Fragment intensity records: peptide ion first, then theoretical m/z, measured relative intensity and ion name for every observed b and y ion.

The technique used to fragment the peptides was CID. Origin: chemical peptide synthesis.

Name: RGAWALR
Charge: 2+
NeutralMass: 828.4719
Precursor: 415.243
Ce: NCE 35
mz: [175.119,214.130,236.127,273.163,285.167,288.203,308.682,328.187,337.193,359.240,471.246,542.283,545.319,616.357,655.367,673.378]
intensity: [58,1,1,1,2,3,1,1,1,5,7,54,8,14,100,52]
annotation: ["y_1","b_2","b_4 2+","y_4 2+","b_3","y_2","y_5 2+","b_6 2+","y_6 2+","y_3","b_4","b_5","y_4","y_5","b_6","y_6"]

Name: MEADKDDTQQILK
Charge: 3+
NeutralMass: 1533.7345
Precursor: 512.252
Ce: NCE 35
mz: [147.113,187.144,260.197,261.090,288.128,315.203,332.127,345.642,365.727,373.281,403.155,423.240,447.154,453.679,480.753,501.340,517.708,544.801,575.249,581.738,602.314,629.398,637.833,638.280,690.276,702.354,730.446,805.303,845.473,906.351,960.500,1034.410,1088.595,1162.468,1275.552]
intensity: [1,1,2,16,1,1,2,1,1,1,3,1,1,1,1,5,1,5,1,3,6,16,100,83,1,93,4,1,1,1,2,1,1,1,1]
annotation: ["y_1","y_3 2+","y_2","b_2","b_5 2+","y_5 2+","b_3","b_6 2+","y_6 2+","y_3","b_7 2+","y_7 2+","b_4","b_8 2+","y_8 2+","y_4","b_9 2+","y_9 2+","b_5","b_10 2+","y_10 2+","y_5","y_11 2+","b_11 2+","b_6","y_12 2+","y_6","b_7","y_7","b_8","y_8","b_9","y_9","b_10","b_11"]

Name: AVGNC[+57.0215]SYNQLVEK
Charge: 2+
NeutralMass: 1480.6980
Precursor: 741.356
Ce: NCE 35
mz: [228.134,276.155,342.177,375.224,447.240,488.308,502.208,570.771,589.240,616.366,627.793,656.304,705.838,730.409,752.303,866.346,893.473,980.505,994.405,1107.489,1140.535,1206.557,1254.578,1311.600,1335.600]
intensity: [1,23,9,29,1,28,12,30,3,16,14,100,18,45,3,5,41,91,8,16,44,31,4,29,17]
annotation: ["b_3","y_2","b_4","y_3","y_7 2+","y_4","b_5","y_9 2+","b_6","y_5","y_10 2+","y_11 2+","y_12 2+","y_6","b_7","b_8","y_7","y_8","b_9","b_10","y_9","b_11","y_10","y_11","b_12"]

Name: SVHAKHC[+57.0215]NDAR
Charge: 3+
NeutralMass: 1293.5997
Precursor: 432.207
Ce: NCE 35
mz: [162.587,175.119,181.095,187.108,238.117,246.156,262.153,318.132,324.167,361.183,395.204,410.698,450.709,467.719,475.226,486.227,523.299,525.233,554.757,560.751,604.291,635.257,772.315,900.410]
intensity: [1,4,2,6,1,63,2,10,9,5,6,20,22,15,8,49,8,100,83,2,2,4,4,1]
annotation: ["b_3 2+","y_1","y_3 2+","b_2","y_4 2+","y_2","b_5 2+","y_5 2+","b_3","y_3","b_4","b_7 2+","y_7 2+","b_8 2+","y_4","y_8 2+","b_5","b_9 2+","y_9 2+","b_10 2+","y_10 2+","y_5","y_6","y_7"]

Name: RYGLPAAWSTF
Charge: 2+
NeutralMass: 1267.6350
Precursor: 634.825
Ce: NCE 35
mz: [267.134,294.169,320.172,354.166,365.206,377.193,458.245,490.277,501.761,540.245,587.330,611.282,658.367,682.320,729.404,779.372,892.456,915.484,949.478,1002.516,1103.563]
intensity: [100,3,4,22,3,2,32,73,14,33,2,11,16,1,67,55,1,97,3,39,13]
annotation: ["y_2","b_5 2+","b_2","y_3","b_7 2+","b_3","b_8 2+","b_4","b_9 2+","y_4","b_5","y_5","b_6","y_6","b_7","y_7","y_8","b_8","y_9","b_9","b_10"]

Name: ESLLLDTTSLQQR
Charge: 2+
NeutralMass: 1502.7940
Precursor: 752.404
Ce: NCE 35
mz: [217.082,303.178,330.166,417.227,431.236,443.250,531.283,544.320,556.334,587.825,631.352,671.361,732.400,772.409,833.448,873.456,948.474,960.488,1061.559,1073.573,1174.643,1201.631,1287.727,1329.690]
intensity: [1,11,9,1,37,11,3,24,13,5,49,8,32,6,33,11,100,5,55,7,11,8,1,4]
annotation: ["b_2","y_2","b_3","y_7 2+","y_3","b_4","y_9 2+","y_4","b_5","y_10 2+","y_5","b_6","y_6","b_7","y_7","b_8","y_8","b_9","y_9","b_10","y_10","b_11","y_11","b_12"]

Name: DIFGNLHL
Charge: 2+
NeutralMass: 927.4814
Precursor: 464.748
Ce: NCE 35
mz: [132.102,229.118,269.161,277.158,350.692,376.187,382.245,399.201,407.235,433.208,496.288,547.251,553.309,660.335,700.378,797.394,813.462]
intensity: [1,30,2,1,16,8,2,7,2,2,2,1,23,1,100,3,1]
annotation: ["y_1","b_2","y_2","y_5 2+","y_6 2+","b_3","y_3","b_7 2+","y_7 2+","b_4","y_4","b_5","y_5","b_6","y_6","b_7","y_7"]

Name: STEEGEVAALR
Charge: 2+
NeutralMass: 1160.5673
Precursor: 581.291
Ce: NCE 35
mz: [175.119,189.087,265.176,288.203,318.130,329.698,358.208,359.240,422.730,430.277,447.172,487.251,504.194,529.346,537.775,633.236,658.388,715.410,732.305,803.342,844.452,874.379,973.495,987.463,1074.543]
intensity: [8,7,1,27,7,1,1,63,1,88,27,42,7,59,5,17,24,100,31,30,63,19,43,17,1]
annotation: ["y_1","b_2","y_5 2+","y_2","b_3","y_6 2+","y_7 2+","y_3","y_8 2+","y_4","b_4","y_9 2+","b_5","y_5","y_10 2+","b_6","y_6","y_7","b_7","b_8","y_8","b_9","y_9","b_10","y_10"]